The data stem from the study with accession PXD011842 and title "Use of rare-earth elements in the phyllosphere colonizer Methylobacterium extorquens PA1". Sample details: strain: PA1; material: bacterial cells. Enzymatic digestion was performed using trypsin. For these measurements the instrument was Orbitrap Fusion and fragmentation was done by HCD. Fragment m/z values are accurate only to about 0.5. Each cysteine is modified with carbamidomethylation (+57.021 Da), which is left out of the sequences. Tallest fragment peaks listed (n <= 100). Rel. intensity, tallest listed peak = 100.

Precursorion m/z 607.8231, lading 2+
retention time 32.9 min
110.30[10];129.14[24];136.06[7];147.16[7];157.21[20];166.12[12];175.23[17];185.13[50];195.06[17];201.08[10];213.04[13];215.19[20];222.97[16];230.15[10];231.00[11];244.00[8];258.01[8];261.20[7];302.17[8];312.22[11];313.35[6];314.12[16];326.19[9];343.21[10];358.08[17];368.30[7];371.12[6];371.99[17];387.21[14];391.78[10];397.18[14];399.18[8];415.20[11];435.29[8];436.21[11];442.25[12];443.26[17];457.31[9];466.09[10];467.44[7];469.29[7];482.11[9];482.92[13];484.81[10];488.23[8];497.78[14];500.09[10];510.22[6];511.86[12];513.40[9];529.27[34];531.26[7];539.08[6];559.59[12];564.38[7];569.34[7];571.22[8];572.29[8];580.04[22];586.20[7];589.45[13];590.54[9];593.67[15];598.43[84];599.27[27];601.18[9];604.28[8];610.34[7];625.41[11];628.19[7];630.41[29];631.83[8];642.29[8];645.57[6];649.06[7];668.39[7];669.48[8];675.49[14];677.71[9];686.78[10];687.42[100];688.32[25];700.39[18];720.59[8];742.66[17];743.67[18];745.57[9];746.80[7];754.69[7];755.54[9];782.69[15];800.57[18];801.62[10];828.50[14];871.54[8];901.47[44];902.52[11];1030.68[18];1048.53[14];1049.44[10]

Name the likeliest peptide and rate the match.
LAETLGTPQER, 99%

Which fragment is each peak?
a2 or y1-H2O	157.21
y1	175.23
b2	185.13
b3	314.12
a4	387.21
b4-H2O	397.18
b4	415.20
b5-H2O	510.22
y4	529.27
precursor-H2O 2+	598.43
y5	630.41
b7-H2O	668.39
y6	687.42
y6 iso1	688.32
y7	800.57
y7 iso1	801.62
y8	901.47
y8 iso1	902.52
y9	1030.68